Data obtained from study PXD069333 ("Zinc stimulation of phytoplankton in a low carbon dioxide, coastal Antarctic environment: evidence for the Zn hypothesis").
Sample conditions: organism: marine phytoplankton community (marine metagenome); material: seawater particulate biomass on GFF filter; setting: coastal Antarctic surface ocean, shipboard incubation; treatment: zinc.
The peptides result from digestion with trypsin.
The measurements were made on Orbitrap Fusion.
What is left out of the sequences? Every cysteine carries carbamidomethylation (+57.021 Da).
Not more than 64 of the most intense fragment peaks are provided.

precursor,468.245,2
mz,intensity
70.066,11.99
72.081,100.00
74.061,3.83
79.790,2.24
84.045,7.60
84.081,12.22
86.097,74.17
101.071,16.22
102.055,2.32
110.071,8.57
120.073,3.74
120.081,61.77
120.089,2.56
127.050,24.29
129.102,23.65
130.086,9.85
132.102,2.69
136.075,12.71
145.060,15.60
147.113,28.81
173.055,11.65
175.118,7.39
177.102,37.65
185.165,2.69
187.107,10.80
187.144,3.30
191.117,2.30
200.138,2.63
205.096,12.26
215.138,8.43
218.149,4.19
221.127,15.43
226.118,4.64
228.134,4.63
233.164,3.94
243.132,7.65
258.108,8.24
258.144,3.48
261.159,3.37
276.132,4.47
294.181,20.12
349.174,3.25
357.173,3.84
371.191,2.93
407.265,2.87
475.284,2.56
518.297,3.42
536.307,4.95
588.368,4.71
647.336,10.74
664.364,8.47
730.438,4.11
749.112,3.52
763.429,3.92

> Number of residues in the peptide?
Residues: 8.

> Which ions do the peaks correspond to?
72.081: immonium V
84.045: immonium E-18
84.081: immonium K-17
86.097: immonium L/I
101.071: immonium Q
102.055: immonium E
120.081: immonium F
129.102: y1-18
130.086: y1-17
145.060: a2
147.113: y1
173.055: b2
200.138: int. VQ-28
215.138: int. EI-28
228.134: int. VQ
233.164: int. IF-28
243.132: int. EI
258.108: int. QE
261.159: int. IF
294.181: y2
357.173: int. VQE
371.191: int. QEI
407.265: y3
518.297: y4-18
536.307: y4
647.336: y5-17
664.364: y5
763.429: y6

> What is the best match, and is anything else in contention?
GDVQEIFK
How sure: confident

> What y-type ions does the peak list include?
y1, y2, y3, y4, y5 and y6.

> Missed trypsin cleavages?
Missed sites: 0.

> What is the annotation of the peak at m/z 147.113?
The peak at m/z 147.113 is y1: the last residue (K), charge 1+.